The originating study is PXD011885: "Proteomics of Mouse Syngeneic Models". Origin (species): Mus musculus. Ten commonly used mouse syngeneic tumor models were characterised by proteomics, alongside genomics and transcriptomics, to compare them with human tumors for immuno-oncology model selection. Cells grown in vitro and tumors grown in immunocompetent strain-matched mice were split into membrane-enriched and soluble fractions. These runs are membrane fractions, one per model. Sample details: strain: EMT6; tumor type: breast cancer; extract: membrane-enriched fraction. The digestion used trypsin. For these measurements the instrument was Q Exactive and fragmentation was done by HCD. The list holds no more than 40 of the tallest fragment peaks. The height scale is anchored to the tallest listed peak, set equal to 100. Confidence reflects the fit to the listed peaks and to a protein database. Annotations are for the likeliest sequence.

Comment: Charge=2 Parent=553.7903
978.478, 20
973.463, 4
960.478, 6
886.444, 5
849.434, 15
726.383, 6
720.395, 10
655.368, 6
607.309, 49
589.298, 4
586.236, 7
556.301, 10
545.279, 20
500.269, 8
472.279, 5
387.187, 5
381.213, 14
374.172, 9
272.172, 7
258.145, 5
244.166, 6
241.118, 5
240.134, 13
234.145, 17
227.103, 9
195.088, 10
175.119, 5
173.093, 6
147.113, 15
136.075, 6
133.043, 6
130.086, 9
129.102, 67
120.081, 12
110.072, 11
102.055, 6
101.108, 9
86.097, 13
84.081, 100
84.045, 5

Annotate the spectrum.
147.113 y1, 234.145 y2, 381.213 y3, 607.309 y5, 720.395 y6, 849.434 y7, 978.478 y8, 258.145 b2, 387.187 b3, 500.269 b4, 129.102 y1-H2O, 130.086 y1-NH3, 589.298 y5-H2O, 240.134 b2-H2O, 241.118 b2-NH3, 101.108 a1, 472.279 a4, 545.279 p-NH3(2+), 227.103 internal PE, 374.172 internal PEF, 84.045 Imm-E-H2O, 84.081 Imm-K-NH3, 86.097 Imm-L/I, 102.055 Imm-E, 120.081 Imm-F

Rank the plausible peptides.
- KEEIPEFSK, 0.99